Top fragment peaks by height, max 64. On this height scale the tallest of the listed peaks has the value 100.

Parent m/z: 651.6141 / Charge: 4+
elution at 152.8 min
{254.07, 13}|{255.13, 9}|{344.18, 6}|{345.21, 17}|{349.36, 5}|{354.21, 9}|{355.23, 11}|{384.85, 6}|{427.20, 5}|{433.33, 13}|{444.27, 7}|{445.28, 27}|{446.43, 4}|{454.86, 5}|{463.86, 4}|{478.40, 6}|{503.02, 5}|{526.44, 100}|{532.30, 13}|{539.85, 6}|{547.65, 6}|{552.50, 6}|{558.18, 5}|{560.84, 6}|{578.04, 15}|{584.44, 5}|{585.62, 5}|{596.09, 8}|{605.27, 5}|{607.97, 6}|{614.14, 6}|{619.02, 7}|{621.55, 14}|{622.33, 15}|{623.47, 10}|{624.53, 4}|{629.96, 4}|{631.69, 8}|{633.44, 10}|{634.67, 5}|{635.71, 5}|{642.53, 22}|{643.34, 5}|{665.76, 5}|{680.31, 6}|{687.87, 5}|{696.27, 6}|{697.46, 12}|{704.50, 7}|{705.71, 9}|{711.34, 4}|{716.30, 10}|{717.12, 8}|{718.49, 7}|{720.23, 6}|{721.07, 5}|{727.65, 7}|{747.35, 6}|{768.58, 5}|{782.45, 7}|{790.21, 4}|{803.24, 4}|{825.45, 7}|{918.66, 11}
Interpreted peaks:
* 433.33 = y2
* 584.44 = b4
* 622.33 = b10^2
* 697.46 = b5
* 716.30 = y11^2
* 768.58 = b6
* 825.45 = y13^2
* 918.66 = y14^2
Top hit: (tmt)-GILAIAWSMADPELLLSC(cam)GK(tmt)
P(correct): 90%
Alternatives: none
Modifications: a TMT 6/10/11-plex tag on the N-terminus, carbamidomethylation on C18 and a TMT 6/10/11-plex tag on K20
Formula: C112[13C]8H197N25[15N]2O32S2
Theoretical neutral mass: 2602.4268 Da
Intensity explained: 13%
Organism: Homo sapiens
Measured neutral mass: 2602.427 Da
Order not fixed by the main ion series: G1-A4, S8-M9, D11-C18, G19-K20

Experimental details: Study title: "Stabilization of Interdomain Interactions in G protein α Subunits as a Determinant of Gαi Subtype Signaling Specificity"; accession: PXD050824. The sample was prepared from Homo sapiens. Cleaved with trypsin. Tandem mass spectra were obtained on Orbitrap Fusion by means of CID fragmentation. Fragments were measured at unit resolution, so match them within 0.5 m/z.